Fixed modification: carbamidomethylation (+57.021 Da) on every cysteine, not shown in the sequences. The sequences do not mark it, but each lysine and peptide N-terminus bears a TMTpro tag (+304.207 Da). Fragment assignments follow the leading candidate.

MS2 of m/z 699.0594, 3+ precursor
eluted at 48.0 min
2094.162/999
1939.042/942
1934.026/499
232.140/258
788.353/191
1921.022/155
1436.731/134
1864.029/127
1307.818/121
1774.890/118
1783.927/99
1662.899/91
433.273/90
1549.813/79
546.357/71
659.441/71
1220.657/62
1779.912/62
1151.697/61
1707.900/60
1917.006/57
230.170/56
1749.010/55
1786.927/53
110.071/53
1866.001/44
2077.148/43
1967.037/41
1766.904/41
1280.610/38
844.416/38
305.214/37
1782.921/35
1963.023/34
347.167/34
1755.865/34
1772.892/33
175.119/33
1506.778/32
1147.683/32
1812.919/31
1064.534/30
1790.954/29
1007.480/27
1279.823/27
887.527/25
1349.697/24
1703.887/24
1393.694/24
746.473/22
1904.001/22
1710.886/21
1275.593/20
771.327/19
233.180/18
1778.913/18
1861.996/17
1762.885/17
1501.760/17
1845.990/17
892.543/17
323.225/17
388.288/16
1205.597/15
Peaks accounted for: 175.12 (y1); 232.14 (y2); 305.21 (cleaved tag); 347.17 (y3); 433.27 (b1); 546.36 (b2); 659.44 (b3); 746.47 (b4); 771.33 (y7-NH3); 788.35 (y7); 1220.66 (y8); 1279.82 (a6); 1307.82 (b6); 1349.70 (y9); 1436.73 (y10); 1549.81 (y11); 1662.90 (y12); 1749.01 (b10); 1864.03 (b11)
Best match: QLISEKPSQEDGR (almost certain)
Formula: C77[13C]14H153N21[15N]4O30; Error: -0.1 ppm; Backbone bonds with an ion: 9 of 12; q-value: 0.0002

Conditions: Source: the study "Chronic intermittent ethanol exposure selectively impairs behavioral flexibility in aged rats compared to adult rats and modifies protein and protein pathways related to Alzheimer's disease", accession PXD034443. Source organism: Rattus norvegicus. Sample details: material: hippocampus; time: young adult (8 weeks old at start); tmt mix: ethanol gavage and water gavage rats; fraction: 3. Cleaved with trypsin. The instrument was Q Exactive HF.